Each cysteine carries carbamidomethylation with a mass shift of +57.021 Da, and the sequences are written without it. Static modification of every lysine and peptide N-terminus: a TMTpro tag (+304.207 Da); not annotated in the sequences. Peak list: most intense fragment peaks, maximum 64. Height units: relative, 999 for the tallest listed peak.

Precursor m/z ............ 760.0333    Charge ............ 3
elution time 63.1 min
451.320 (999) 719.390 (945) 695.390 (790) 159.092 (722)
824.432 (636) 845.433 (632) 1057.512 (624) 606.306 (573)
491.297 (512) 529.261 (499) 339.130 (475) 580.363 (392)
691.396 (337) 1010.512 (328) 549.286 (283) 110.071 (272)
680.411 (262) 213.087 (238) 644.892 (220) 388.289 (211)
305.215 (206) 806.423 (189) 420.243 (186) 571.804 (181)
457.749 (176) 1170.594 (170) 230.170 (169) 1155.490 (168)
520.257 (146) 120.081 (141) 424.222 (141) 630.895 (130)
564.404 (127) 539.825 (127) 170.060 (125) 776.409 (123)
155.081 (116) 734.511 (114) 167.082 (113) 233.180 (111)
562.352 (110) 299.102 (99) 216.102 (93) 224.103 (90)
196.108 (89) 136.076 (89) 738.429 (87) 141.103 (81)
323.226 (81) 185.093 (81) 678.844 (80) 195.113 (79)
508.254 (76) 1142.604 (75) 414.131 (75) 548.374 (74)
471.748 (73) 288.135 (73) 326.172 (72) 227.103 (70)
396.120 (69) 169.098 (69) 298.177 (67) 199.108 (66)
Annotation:
451.320  y1 +K
580.363  y2 +E
695.390  y3 +D
824.432  y4 +E
1010.512  y5 +W
420.243  b1 +D
549.286  b2 +E
606.306  b3 +G
719.390  b4 +I
776.409  b5 +G
1155.490  b8 +S[+79.9663]PD
562.352  y2-H2O
806.423  y4-H2O
845.433  b6-H3PO4
1057.512  b8-H3PO4
1170.594  b9-H3PO4
691.396  a4
185.093  int. PD-CO
213.087  int. PD
326.172  int. PDI
159.092  imm(W)
305.215  tag ion
Peptide call: DEGIGS[+79.9663]PDIWEDEK
Reliability: near certain, 99%
PTMs: phosphorylation on S6; Chemical formula: C84[13C]14H151N18[15N]4O37P; Calculated mass: 2277.0699 Da; Precursor mass error: +3.6 ppm; Share of listed intensity explained: 59%; Bonds covered: 11 of 13; Protein match: Transcription factor AP-4 (TFAP4, Q01664); Protein's organism: Homo sapiens; Order not fixed by the main ion series: S6-D8

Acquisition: Organism of origin: Homo sapiens. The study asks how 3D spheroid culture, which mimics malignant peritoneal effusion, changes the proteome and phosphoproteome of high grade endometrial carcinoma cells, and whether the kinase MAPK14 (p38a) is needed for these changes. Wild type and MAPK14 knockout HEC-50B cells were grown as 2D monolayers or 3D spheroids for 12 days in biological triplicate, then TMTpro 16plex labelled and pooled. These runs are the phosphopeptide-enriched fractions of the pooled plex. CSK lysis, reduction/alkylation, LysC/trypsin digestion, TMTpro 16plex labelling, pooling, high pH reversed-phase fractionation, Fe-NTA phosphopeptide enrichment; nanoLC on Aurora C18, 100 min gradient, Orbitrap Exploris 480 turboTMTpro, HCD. Sample details: strain: HEC-50B; material: cells; time: 12 days culture; extract: phosphopeptides (Fe-NTA enrichment); mixed conditions: wild type and MAPK14 knockout, 2D monolayer and 3D spheroid; fraction: 3. The digestion used trypsin. Fragment spectra were generated by HCD and measured on Orbitrap Exploris 480.